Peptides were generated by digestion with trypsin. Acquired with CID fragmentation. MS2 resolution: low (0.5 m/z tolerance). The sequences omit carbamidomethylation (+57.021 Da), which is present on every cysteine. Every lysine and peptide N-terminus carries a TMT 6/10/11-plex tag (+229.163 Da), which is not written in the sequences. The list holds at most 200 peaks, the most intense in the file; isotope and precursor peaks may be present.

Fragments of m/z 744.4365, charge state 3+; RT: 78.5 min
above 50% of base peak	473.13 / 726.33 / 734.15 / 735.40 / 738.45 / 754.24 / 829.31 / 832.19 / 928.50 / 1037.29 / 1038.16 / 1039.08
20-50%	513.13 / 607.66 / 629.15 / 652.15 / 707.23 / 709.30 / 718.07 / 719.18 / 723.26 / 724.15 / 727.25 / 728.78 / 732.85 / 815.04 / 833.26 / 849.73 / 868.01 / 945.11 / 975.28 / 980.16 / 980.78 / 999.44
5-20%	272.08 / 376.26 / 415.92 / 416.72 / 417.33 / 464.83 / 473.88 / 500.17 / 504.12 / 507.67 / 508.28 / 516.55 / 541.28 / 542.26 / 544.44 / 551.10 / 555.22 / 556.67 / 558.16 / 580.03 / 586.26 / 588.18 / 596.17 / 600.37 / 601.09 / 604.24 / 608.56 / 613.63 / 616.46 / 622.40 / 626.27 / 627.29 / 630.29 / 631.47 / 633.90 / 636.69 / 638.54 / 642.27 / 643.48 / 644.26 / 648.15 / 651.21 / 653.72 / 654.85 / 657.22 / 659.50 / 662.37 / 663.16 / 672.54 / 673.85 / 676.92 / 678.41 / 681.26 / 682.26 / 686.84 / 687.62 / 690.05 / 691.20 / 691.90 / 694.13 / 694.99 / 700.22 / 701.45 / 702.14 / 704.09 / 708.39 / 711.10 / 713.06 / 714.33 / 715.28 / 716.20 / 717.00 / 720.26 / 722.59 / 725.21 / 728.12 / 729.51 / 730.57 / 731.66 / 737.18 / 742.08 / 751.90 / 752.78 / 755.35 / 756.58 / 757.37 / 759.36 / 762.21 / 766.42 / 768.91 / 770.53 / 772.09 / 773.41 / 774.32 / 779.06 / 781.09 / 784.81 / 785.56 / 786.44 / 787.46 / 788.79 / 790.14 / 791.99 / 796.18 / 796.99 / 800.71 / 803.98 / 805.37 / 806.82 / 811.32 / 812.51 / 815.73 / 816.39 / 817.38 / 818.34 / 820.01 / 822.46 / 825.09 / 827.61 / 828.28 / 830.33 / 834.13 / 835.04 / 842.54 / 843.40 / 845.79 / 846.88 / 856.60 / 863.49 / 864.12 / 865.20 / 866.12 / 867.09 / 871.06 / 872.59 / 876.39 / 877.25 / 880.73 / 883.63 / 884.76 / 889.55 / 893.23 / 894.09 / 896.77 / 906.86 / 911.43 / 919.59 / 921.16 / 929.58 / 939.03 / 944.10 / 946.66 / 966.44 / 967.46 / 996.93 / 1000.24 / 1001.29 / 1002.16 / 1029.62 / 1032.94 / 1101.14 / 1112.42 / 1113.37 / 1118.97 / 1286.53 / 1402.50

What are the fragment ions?
y3 629.15
y5 829.31
y6 928.50
y7 999.44
y8(2+) 556.67
y9(2+) 600.37
y10 1286.53
y11(2+) 700.22
b2 504.12
b4 648.15
b6 832.19
b8(2+) 516.55
b11(2+) 652.15
b12 1402.50
b15(2+) 980.78
y5-H2O 811.32
y6-NH3 911.43
b5-NH3 or b12(2+) 702.14
p-H2O(3+) 738.45
y3 M+1 630.29
y5 M+1 830.33
b6 M+1 833.26
y6 M+1 929.58

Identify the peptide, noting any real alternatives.
NCGSALISSLAVSLKPR, very high

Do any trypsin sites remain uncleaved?
Missed sites: 0.